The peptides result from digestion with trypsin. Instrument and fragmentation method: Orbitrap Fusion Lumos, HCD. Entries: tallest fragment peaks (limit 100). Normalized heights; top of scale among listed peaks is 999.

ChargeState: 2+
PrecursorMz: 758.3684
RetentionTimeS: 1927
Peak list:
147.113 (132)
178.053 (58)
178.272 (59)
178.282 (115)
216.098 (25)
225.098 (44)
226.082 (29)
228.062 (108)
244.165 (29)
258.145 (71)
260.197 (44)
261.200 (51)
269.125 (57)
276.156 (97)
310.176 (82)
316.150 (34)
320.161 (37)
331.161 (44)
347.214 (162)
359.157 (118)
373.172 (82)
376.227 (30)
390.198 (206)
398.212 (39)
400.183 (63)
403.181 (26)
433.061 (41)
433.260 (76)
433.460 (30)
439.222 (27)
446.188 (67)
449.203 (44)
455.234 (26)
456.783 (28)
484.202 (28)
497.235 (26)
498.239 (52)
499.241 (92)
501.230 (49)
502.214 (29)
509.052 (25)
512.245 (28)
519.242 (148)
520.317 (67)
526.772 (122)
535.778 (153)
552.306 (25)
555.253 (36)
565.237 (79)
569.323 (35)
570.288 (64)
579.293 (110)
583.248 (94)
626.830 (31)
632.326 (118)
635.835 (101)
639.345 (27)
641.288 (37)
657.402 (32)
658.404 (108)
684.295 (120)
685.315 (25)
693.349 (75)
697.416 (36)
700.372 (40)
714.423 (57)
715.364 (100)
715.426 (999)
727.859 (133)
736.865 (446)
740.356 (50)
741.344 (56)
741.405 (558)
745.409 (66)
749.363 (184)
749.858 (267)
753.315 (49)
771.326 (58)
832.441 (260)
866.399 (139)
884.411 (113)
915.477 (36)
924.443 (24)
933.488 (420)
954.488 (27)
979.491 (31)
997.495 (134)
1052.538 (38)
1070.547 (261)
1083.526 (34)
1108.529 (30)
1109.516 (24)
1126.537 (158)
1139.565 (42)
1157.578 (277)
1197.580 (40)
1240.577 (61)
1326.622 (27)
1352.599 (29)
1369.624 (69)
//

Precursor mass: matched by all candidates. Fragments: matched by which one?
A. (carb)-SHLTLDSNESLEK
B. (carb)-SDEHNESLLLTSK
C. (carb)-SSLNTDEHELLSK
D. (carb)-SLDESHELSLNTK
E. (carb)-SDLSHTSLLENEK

Answer: E
Tally of matched b and y ions: 6 for A, 5 for B, 5 for C, 7 for D and 25 for E.

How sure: 90%
Interpreted peaks: 147.113 = y1, 276.156 = y2, 390.198 = y3, 519.242 = y4, 632.326 = y5, 745.409 = y6, 832.441 = y7, 933.488 = y8, 1070.547 = y9, 535.778 = y9 2+, 1157.578 = y10, 579.293 = y10 2+, 635.835 = y11 2+, 693.349 = y12 2+, 359.157 = b3, 446.188 = b4, 583.248 = b5, 684.295 = b6, 771.326 = b7, 884.411 = b8, 997.495 = b9, 1126.537 = b10, 1240.577 = b11, 1369.624 = b12, 685.315 = b12 2+, 258.145 = y2-H2O, 373.172 = y3-NH3, 501.230 = y4-H2O, 502.214 = y4-NH3, 915.477 = y8-H2O, 1052.538 = y9-H2O, 526.772 = y9-H2O 2+, 1139.565 = y10-H2O, 570.288 = y10-H2O 2+, 626.830 = y11-H2O 2+, 228.062 = b2-H2O, 565.237 = b5-H2O, 753.315 = b7-H2O, 866.399 = b8-H2O, 979.491 = b9-H2O, 1108.529 = b10-H2O, 1352.599 = b12-NH3, 331.161 = a3, 555.253 = a5, 749.363 = precursor-H2O 2+, 749.858 = precursor-NH3 2+, 225.098 = int(SH), 316.150 = int(DLS)